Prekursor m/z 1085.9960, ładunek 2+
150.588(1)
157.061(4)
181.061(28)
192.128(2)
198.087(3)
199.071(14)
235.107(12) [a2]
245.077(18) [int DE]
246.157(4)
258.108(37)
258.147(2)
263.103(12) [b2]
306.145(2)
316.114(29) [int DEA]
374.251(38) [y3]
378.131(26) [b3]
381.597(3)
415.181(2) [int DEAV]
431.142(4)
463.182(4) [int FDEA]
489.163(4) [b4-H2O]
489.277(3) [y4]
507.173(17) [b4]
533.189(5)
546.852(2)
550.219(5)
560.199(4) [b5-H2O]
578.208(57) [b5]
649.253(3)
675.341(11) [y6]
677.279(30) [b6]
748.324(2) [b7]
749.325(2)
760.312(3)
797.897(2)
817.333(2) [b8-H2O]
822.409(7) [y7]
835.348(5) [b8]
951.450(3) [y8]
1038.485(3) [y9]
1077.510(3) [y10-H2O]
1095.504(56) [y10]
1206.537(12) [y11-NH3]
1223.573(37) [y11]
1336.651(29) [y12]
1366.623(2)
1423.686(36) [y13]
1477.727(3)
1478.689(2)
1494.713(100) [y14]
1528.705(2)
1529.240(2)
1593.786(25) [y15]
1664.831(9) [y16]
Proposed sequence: DFDEAVASLQGSEFGEDARK
Chance of being right: 0.99
Matched intensity: 81% | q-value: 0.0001 | Protein's organism: Nitrososphaera viennensis | Observed mass: 2169.977 Da | Stretches of unproven order: D1-F2, G15-E16, A18-K20

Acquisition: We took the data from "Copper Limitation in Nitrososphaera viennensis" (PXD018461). The material is from Nitrososphaera viennensis EN76. Sample details: strain: EN76; material: cells; treatment: copper limitation (TETA chelator); time: 13 days; extract: TRIzol protein extract. For digestion, trypsin was used. The mass spectrometer was Q Exactive Plus. Processing: isotope clusters collapsed and converted to charge 1; other peaks left as measured.